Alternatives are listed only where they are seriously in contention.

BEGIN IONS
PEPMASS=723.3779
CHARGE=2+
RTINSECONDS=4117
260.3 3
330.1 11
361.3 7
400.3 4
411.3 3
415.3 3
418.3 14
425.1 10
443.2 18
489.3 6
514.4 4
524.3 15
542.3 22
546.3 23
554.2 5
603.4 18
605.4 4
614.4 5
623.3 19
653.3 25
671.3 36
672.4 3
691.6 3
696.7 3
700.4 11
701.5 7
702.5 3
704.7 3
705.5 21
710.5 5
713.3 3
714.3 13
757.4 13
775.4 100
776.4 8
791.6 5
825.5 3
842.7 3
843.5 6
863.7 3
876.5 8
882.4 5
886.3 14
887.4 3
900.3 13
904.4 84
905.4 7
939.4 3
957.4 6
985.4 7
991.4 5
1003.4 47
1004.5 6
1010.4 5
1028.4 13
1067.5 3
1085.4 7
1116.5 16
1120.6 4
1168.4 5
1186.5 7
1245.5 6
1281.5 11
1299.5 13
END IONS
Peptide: SIEIVEGN[Deamidated]GGAGTIK [confident]
Chemical formula: C61H104N16O24; Theoretical neutral mass: 1444.7409 Da; Backbone bonds with an ion: 12 of 14; Order not fixed by the main ion series: S1-I2, G7-N8
Annotated peaks: 361.3 is y(3), 418.3 is y(4), 489.3 is y(5), 546.3 is y(6), 603.4 is y(7), 775.4 is y(9), 904.4 is y(10), 1003.4 is y(11), 1116.5 is y(12), 1245.5 is y(13), 623.3 is y(13)²⁺, 330.1 is b(3), 443.2 is b(4), 542.3 is b(5), 671.3 is b(6), 843.5 is b(8), 900.3 is b(9), 957.4 is b(10), 1028.4 is b(11), 1085.4 is b(12), 1186.5 is b(13), 1299.5 is b(14), 400.3 is y(4)-H2O, 757.4 is y(9)-H2O, 886.3 is y(10)-H2O, 985.4 is y(11)-H2O, 425.1 is b(4)-H2O, 524.3 is b(5)-H2O, 653.3 is b(6)-H2O, 825.5 is b(8)-H2O, 882.4 is b(9)-H2O, 939.4 is b(10)-H2O, 1010.4 is b(11)-H2O, 1067.5 is b(12)-H2O, 1168.4 is b(13)-H2O, 1281.5 is b(14)-H2O, 415.3 is a(4), 514.4 is a(5), 700.4 is y(8)-H2O or a(7), 714.3 is precursor-H2O²⁺, 672.4 is b(6) 13C, 776.4 is y(9) 13C, 905.4 is y(10) 13C, 1004.5 is y(11) 13C

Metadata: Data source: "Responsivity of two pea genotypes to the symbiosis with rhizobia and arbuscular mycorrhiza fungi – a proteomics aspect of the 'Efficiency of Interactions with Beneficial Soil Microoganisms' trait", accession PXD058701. Taxonomy: Lathyrus oleraceus. The study compares root proteome responses of a highly symbiotically responsive pea genotype (k-8274) and a low-responsive genotype (k-3358) grown in non-sterile soil. Plants were left uninoculated, given mineral nitrogen, inoculated with rhizobia, or co-inoculated with rhizobia and arbuscular mycorrhizal fungi, and roots were harvested after four weeks. This deposit holds only a subset of runs (control and rhizobia plus AMF). Sample details: strain: k-3358 (low responsive); material: root; treatment: non-inoculated control; time: 4 weeks growth; medium: non-sterile soil. Enzymatic digestion was performed using trypsin. Setup: LTQ Orbitrap, CID. The fragment scans are low resolution (about ±0.5 m/z).